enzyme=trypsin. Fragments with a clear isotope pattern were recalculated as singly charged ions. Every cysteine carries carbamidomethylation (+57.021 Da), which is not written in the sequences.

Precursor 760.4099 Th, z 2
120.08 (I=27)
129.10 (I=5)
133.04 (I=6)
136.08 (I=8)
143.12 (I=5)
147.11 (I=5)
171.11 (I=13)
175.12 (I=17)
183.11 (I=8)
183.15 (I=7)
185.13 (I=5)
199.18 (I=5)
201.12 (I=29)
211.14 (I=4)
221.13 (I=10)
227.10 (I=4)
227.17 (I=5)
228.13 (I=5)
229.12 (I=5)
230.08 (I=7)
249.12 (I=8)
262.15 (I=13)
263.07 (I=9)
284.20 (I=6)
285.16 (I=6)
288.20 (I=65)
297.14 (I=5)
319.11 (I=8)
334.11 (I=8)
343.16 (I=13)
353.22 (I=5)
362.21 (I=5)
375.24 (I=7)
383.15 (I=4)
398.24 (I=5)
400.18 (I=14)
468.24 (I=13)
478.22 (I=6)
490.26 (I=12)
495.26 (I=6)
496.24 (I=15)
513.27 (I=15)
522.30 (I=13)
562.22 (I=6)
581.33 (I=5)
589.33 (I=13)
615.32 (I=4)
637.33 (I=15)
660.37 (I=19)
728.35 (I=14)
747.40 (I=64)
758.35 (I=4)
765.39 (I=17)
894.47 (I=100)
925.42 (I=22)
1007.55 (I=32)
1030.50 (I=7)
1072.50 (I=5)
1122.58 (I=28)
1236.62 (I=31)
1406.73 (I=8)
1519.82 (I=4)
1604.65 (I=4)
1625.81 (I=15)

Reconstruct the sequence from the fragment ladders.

A neutral mass of 1518.805 Da follows from the precursor at m/z 760.4099 with charge 2+.

Take water plus a proton (19.018) as the start and read the y series from the C-terminus:
y1 175.12: +156.10 = R
y2 288.20: +113.08 = L/I
y4 490.26: +202.06 = a gap, perhaps A + M, or D + S
y5 589.33: +99.07 = V
y6 660.37: +71.04 = A
y7 747.40: +87.03 = S
y8 894.47: +147.07 = F
y9 1007.55: +113.08 = L/I
y10 1122.58: +115.03 = D
y11 1236.62: +114.04 = N
y13 1406.73: +170.11 = a gap, perhaps A + V, or G + L/I
Interval from the last y ion to the full peptide (MH+): 113.08 = L/I

From the N-terminus, the b series, with one proton (1.007) as its origin:
b2 171.11: +170.10 = a gap, perhaps A + V, or G + L/I
b3 284.20: +113.09 = L/I
b4 398.24: +114.04 = N
b5 513.27: +115.03 = D

Across the two ladders, b 171.11 to the complement of y 1406.73: 57.02 = G

Combined: LGLNDLFSAV{202.06}LR. These steps give only the mass of each gap. Read L as L or I.

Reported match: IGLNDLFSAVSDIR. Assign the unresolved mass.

SD accounts for the 202.06 gap (calc. 202.059).
Peptide mass: 1518.804 Da (calculated).

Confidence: high
Annotation: [(894.47, "y8"), (288.20, "y2"), (747.40, "y7"), (1007.55, "y9"), (1236.62, "y11"), (201.12, "int(DL-28)"), (1122.58, "y10"), (120.08, "imm. F"), (660.37, "y6"), (175.12, "y1"), (513.27, "b5"), (496.24, "b5-17"), (400.18, "int(GLND)"), (171.11, "b2"), (343.16, "int(LND)"), (589.33, "y5"), (490.26, "y4"), (1406.73, "y13"), (230.08, "int(ND)"), (495.26, "b5-18"), (285.16, "int(GLN)"), (284.20, "b3"), (229.12, "int(DL)"), (228.13, "int(LN)"), (143.12, "a2"), (398.24, "b4"), (1519.82, "parent")]